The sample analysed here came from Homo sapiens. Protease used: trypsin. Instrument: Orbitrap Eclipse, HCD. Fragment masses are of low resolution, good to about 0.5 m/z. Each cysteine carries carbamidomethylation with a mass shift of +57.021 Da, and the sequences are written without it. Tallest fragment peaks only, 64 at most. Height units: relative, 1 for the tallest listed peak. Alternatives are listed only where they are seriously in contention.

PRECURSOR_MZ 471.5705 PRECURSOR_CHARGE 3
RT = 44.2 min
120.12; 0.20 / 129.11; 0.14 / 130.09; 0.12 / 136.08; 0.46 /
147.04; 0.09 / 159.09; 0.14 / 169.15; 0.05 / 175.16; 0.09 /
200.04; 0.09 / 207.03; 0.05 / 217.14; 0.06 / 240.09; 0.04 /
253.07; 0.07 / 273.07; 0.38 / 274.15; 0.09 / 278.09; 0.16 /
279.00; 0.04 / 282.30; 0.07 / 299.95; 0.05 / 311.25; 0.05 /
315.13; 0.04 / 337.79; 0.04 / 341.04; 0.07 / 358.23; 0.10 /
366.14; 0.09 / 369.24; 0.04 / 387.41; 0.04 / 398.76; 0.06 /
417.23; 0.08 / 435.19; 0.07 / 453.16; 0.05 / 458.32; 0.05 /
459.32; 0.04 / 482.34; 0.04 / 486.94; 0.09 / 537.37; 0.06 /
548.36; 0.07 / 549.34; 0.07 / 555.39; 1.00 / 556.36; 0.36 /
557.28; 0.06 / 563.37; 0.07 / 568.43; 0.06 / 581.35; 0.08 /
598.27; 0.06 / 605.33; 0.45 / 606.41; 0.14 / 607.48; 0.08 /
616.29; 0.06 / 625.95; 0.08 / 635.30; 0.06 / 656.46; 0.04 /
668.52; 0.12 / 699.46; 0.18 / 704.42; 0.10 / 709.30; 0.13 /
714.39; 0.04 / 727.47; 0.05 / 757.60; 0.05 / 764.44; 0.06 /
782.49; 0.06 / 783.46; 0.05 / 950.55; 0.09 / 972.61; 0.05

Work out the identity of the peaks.
y1+ +R (175.16); y3+ +LE (417.23); y4+ +M (548.36); y5+ +G (605.33); y6+ +V (704.42); b2+ +DH (253.07); b3+ +L (366.14); b4+ +S (453.16); b6+ +QQ (709.30); b10++ (555.39); b4-H2O+ (435.19); b5-H2O+ (563.37); y5+ isotope (606.41)

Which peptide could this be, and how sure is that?
DHLSQQVGMLER
Match probability: 99%